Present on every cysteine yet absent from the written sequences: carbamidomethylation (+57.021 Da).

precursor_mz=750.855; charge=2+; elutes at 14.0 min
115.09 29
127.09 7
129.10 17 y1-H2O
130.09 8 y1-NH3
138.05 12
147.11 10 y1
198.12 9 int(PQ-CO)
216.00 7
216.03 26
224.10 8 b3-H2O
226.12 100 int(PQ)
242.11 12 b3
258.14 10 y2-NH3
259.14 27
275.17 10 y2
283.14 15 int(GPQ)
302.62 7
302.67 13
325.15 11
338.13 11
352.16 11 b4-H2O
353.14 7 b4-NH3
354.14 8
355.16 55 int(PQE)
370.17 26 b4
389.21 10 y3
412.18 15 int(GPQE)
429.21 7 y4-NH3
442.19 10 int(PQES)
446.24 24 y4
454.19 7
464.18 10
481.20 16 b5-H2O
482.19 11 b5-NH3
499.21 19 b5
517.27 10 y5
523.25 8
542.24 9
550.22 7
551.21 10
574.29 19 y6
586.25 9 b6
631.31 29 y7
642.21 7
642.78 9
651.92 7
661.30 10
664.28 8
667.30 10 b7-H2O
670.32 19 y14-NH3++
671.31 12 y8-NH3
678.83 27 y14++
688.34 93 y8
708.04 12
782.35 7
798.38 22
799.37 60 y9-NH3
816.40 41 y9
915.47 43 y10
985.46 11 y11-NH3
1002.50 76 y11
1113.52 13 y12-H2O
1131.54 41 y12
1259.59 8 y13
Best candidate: SGPQESVQGGGAGNQK
Probability: 99%
PTMs: none | Share of listed intensity explained: 76% | Source protein: Protein YIPF (A0A068Y276) | Position in protein: 281-296 | Taxon: Echinococcus multilocularis | Measured neutral mass: 1499.695 Da | Order not fixed by the main ion series: S1-G2

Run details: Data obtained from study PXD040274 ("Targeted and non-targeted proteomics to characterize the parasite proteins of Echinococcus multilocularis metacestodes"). Source species: Echinococcus multilocularis. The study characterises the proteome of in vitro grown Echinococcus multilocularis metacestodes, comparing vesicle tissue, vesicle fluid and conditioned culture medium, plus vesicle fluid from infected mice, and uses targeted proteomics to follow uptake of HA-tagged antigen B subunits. Experimental condition: material: metacestode vesicle tissue; method: nanoLC C18, Q Exactive, data-dependent label-free. Enzymatic digestion was performed using trypsin. The fragments were produced by HCD.